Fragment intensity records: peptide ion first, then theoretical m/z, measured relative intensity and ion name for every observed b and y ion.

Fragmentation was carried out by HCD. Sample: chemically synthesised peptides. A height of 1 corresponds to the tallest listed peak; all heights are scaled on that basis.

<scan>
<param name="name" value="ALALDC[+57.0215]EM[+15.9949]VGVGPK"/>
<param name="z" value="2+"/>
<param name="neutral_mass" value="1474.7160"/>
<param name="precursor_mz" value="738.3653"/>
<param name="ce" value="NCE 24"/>
<mz_values>147.113 185.128 244.166 256.166 301.187 369.250 400.255 457.277 484.277 496.731 554.244 556.345 610.786 644.307 646.305 702.847 703.381 773.350 832.423 920.385 992.454 1019.454 1076.475 1107.481 1175.543 1220.565 1232.565 1291.602</mz_values>
<intensity_values>0.009 0.500 0.088 0.879 0.526 0.181 0.052 0.296 0.135 0.095 0.170 0.118 0.414 0.033 0.587 0.076 0.136 0.034 0.184 0.065 0.397 0.074 0.038 1.000 0.111 0.284 0.027 0.214</intensity_values>
<annotation>"y1" "b2" "y2" "b3" "y3" "b4" "y4" "y5" "b5" "y9++" "y10++" "y6" "y11++" "b6" "y12++" "y13++" "y7" "b7" "y8" "b8" "y9" "b9" "b10" "y10" "b11" "y11" "b12" "y12"</annotation>
</scan>

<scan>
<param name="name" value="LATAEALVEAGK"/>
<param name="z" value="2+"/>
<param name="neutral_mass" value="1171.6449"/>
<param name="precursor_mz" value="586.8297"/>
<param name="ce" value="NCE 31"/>
<mz_values>147.113 185.128 204.134 275.171 286.176 308.687 357.213 404.214 408.727 444.245 486.256 494.769 503.282 557.293 616.366 670.377 687.404 816.446 887.483 988.531 1059.568</mz_values>
<intensity_values>0.109 1.000 0.163 0.344 0.338 0.016 0.075 0.421 0.015 0.019 0.315 0.096 0.474 0.089 0.435 0.034 0.757 0.888 0.614 0.857 0.251</intensity_values>
<annotation>"y1" "b2" "y2" "y3" "b3" "y6++" "b4" "y4" "y8++" "y9++" "b5" "y10++" "y5" "b6" "y6" "b7" "y7" "y8" "y9" "y10" "y11"</annotation>
</scan>

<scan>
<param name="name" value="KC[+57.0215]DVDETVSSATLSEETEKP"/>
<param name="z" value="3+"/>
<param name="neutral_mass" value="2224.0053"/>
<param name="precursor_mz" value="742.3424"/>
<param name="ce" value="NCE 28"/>
<mz_values>116.071 187.108 244.166 424.676 517.727 819.373 848.345 932.457 947.414 1033.505 1192.515 1278.606</mz_values>
<intensity_values>1.000 0.138 0.359 0.124 0.184 0.729 0.623 0.308 0.563 0.361 0.129 0.203</intensity_values>
<annotation>"y1" "y3++" "y2" "b7++" "b9++" "y7" "b7" "y8" "b8" "y9" "b11" "y12"</annotation>
</scan>

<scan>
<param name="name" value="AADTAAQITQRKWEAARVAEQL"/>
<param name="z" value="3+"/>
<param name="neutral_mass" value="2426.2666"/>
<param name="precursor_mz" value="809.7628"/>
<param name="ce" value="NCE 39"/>
<mz_values>132.102 143.081 258.108 359.156 430.193 715.410 728.905 843.458 857.484 900.000 934.990 964.029 986.527 999.548 1035.066 1172.606 1300.701</mz_values>
<intensity_values>0.278 1.000 0.666 0.363 0.106 0.083 0.072 0.224 0.372 0.240 0.124 0.155 0.174 0.305 0.156 0.265 0.123</intensity_values>
<annotation>"y1" "b2" "b3" "b4" "b5" "y6" "y12++" "y14++" "y8" "y15++" "b17++" "y16++" "y9" "y17++" "y18++" "y10" "y11"</annotation>
</scan>

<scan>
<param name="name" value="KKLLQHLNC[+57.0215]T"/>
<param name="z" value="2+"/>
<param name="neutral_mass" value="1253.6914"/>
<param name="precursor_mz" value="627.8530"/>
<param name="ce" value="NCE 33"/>
<mz_values>120.066 257.197 280.096 370.281 374.745 394.139 431.287 483.365 488.309 507.223 563.805 568.324 611.424 644.282 748.483 772.341 861.567 885.425 975.610 998.509 1126.604</mz_values>
<intensity_values>0.219 0.453 1.000 0.390 0.115 0.370 0.205 0.276 0.575 0.099 0.139 0.496 0.268 0.653 0.402 0.134 0.421 0.316 0.266 0.490 0.239</intensity_values>
<annotation>"y1" "b2" "y2" "b3" "b6++" "y3" "b7++" "b4" "b8++" "y4" "y9++" "b9++" "b5" "y5" "b6" "y6" "b7" "y7" "b8" "y8" "y9"</annotation>
</scan>

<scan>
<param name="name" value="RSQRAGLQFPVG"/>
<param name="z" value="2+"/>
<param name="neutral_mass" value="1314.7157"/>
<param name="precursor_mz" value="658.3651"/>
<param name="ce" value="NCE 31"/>
<mz_values>272.160 419.229 449.254 522.789 528.300 571.315 620.849 1044.570 1159.622</mz_values>
<intensity_values>1.000 0.242 0.325 0.437 0.079 0.294 0.362 0.132 0.119</intensity_values>
<annotation>"y3" "y4" "b8++" "b9++" "b4" "b10++" "b11++" "b9" "y11"</annotation>
</scan>

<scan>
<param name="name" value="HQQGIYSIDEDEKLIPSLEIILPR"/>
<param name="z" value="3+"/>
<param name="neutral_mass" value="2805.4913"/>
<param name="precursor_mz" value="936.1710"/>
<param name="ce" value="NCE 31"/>
<mz_values>175.119 266.125 272.172 385.256 394.183 451.205 498.340 519.321 564.289 575.863 611.424 696.453 727.352 740.466 760.974 772.355 814.384 828.897 853.551 885.439 927.468 940.583 1037.635 1042.495 1122.112 1150.719 1171.538 1207.165 1263.803 1271.194 1286.565 1335.224 1415.607</mz_values>
<intensity_values>0.016 0.156 0.037 0.030 0.042 0.018 0.013 0.036 0.101 0.014 0.039 0.023 0.076 0.022 0.012 0.015 0.032 0.241 0.019 0.126 0.081 0.042 1.000 0.052 0.020 0.147 0.035 0.020 0.109 0.036 0.058 0.014 0.115</intensity_values>
<annotation>"y1" "b2" "y2" "y3" "b3" "b4" "y4" "y9++" "b5" "y10++" "y5" "y12++" "b6" "y6" "y13++" "b13++" "b7" "b14++" "y7" "b15++" "b8" "y8" "y9" "b9" "y19++" "y10" "b10" "y21++" "y11" "y22++" "b11" "y23++" "b12"</annotation>
</scan>